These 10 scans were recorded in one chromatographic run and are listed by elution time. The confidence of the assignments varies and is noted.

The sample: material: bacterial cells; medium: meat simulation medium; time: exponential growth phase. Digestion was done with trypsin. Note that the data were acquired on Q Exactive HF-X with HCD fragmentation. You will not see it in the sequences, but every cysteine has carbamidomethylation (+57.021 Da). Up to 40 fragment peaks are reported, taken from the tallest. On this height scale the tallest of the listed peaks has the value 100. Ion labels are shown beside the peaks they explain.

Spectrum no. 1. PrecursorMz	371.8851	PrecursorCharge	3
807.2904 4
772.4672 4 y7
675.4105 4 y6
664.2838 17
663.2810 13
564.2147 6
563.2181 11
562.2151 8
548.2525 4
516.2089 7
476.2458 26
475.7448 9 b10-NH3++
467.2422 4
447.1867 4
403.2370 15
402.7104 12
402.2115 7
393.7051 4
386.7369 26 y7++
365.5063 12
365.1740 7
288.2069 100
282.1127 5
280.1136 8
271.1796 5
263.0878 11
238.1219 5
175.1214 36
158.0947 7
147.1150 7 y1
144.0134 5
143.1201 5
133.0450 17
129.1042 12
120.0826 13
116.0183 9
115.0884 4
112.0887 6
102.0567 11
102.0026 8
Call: NGGIPADTLKK (90%)
Formula: C48H84N14O16 | Error: +13.0 ppm | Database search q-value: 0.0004 | Organism: Carnobacterium divergens

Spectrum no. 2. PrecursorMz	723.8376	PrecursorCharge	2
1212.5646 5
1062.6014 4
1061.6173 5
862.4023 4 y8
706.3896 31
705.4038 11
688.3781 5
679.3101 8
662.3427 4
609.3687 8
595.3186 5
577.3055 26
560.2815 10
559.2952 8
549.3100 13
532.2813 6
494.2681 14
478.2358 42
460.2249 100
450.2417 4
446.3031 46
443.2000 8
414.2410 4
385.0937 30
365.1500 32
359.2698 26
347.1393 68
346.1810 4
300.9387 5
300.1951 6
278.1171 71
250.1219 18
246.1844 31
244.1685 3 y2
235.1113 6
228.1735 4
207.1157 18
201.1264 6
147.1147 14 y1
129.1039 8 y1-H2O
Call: NNNELAM[+15.9949]AAEEPK (55%); else SFSNTNEATPYSK selected as M+1 (10%)
The fragments do not clearly separate these candidates.

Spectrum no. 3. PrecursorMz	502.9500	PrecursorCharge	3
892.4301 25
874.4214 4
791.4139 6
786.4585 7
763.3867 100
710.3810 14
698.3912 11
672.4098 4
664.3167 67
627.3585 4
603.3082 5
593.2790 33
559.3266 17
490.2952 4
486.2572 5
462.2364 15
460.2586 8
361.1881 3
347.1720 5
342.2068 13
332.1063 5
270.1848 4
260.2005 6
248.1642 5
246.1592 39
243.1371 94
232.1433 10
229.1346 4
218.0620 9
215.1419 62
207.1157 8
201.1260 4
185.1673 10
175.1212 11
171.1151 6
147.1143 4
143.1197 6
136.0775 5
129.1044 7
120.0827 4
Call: no reliable match

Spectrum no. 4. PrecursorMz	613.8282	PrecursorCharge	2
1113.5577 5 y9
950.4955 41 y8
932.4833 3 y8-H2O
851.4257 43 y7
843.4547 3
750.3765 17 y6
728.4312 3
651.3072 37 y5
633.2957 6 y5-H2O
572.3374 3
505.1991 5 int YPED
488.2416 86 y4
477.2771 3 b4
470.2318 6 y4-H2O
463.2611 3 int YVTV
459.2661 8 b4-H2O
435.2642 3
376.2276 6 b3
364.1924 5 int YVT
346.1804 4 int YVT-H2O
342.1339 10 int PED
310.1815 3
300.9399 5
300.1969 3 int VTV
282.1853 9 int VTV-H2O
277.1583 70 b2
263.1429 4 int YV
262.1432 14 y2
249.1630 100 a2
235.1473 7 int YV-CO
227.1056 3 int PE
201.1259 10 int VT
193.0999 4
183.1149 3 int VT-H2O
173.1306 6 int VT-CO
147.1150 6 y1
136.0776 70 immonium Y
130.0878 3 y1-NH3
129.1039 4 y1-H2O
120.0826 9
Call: LYVTVYPEDK (99%)
Formula: C58H87N11O18 | Error: +15.3 ppm | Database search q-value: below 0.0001 | Organism: Carnobacterium divergens

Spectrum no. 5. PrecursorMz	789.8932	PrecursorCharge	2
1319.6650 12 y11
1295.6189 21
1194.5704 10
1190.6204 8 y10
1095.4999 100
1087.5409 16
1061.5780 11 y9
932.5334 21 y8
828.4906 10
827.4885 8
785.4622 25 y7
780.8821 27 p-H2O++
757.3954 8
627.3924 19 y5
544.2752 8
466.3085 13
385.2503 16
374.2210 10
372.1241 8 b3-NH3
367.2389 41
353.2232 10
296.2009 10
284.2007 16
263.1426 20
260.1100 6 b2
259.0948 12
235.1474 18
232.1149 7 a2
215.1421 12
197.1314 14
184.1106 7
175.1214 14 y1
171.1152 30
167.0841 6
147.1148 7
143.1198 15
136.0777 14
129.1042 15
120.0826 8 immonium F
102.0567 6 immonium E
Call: QMEEEFGTPLIER (90%)
Formula: C68H107N17O24S | Error: +20.4 ppm | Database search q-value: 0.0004 | Organism: Carnobacterium divergens

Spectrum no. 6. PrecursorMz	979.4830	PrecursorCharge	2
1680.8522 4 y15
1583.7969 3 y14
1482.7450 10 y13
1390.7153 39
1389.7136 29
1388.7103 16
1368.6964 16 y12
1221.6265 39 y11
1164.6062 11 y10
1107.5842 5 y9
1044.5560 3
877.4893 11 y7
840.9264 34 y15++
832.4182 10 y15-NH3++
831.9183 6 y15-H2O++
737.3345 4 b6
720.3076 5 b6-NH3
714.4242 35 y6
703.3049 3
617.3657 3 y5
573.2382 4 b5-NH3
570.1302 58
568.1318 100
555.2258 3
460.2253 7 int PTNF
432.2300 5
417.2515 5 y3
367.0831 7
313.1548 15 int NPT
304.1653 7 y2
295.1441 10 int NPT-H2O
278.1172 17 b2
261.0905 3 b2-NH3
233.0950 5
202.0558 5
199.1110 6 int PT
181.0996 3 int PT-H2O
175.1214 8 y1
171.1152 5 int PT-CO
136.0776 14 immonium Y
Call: YNPTNFGGETYPSLIER (99%)
Formula: C88H128N22O29 | Error: +15.2 ppm | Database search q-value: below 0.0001 | Organism: Carnobacterium divergens

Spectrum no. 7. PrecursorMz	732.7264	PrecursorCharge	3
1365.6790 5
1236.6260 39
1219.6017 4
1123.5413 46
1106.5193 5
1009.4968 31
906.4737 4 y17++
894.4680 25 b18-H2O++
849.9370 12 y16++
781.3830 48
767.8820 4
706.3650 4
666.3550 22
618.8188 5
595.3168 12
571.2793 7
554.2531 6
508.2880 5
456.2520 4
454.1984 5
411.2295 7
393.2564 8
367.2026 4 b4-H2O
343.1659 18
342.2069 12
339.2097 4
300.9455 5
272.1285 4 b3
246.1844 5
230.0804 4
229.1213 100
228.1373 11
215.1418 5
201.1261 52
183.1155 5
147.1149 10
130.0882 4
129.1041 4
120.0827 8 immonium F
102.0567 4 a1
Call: EAAILPAGSHIVTVFPDSSER (60%)

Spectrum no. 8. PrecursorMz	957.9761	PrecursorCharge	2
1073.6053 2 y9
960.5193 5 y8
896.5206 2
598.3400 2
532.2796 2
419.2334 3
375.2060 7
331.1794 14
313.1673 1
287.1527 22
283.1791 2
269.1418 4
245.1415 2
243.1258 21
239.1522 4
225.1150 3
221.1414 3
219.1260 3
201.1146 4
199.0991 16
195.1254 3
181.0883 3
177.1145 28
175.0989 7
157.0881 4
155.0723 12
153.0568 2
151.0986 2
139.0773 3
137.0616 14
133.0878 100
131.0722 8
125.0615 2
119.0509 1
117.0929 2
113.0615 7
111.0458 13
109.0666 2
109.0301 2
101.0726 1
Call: NSQGEYYLPDVIEIM[+15.9949]K (60%)

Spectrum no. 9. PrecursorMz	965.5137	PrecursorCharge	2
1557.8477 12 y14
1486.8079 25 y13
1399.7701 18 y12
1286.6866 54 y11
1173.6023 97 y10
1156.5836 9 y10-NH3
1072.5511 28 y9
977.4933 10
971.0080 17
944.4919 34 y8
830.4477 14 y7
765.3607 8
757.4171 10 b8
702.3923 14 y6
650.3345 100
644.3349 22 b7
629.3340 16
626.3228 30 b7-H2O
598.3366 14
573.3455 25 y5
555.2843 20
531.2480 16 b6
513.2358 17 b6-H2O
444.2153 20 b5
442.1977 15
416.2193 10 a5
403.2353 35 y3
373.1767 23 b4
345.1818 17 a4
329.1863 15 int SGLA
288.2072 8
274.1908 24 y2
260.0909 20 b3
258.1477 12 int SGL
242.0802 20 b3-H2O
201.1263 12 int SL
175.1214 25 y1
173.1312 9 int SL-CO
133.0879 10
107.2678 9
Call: DSGLASLITQNQEGIEVR (99%)
Formula: C80H136N24O31 | Error: +16.8 ppm | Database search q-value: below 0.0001 | Organism: Carnobacterium divergens

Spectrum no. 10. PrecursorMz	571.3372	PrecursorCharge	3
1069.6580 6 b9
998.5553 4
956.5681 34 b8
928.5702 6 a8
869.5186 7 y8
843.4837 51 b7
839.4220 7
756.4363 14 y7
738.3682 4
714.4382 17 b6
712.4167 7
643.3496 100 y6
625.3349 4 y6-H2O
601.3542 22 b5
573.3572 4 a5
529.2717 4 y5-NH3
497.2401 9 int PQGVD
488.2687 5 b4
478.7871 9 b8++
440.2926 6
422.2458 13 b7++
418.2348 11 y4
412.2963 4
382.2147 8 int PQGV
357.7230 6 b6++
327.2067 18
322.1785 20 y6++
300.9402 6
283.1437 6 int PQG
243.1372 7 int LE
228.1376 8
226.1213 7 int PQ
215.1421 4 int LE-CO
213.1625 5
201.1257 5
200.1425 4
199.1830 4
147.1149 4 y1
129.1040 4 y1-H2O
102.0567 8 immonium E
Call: SRPFLLELLPQGVDK (99%)
Formula: C79H130N20O22 | Error: +13.4 ppm | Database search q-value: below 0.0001